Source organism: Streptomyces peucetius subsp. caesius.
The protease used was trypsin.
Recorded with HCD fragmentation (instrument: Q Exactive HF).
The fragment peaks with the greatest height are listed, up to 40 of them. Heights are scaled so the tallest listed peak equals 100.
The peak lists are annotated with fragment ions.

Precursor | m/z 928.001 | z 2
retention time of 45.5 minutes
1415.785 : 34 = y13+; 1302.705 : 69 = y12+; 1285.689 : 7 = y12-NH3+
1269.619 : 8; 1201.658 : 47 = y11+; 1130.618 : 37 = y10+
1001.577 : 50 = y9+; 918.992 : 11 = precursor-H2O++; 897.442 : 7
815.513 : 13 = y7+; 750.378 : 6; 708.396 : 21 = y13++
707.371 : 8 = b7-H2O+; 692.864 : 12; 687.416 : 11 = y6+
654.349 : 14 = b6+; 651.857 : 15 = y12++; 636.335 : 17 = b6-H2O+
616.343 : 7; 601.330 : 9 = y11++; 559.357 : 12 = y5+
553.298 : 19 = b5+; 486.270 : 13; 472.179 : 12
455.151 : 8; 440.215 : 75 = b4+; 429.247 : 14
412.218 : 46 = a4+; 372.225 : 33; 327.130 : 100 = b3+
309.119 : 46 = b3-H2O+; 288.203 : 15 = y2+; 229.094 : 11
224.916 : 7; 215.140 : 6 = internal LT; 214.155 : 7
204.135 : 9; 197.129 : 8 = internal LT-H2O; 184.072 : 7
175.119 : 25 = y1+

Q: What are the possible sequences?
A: [Gln->pyro-Glu]-QSQILTAEGEKQSAILR
Confidence in the match: 99%

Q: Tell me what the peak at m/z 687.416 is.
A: m/z 687.416 = y6+; the last 6 residues (QSAILR), charge 1+.

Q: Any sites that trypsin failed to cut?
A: n = 1; after K11.

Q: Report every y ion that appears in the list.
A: y1, y2, y5, y6, y7, y9, y10, y11, y12 and y13.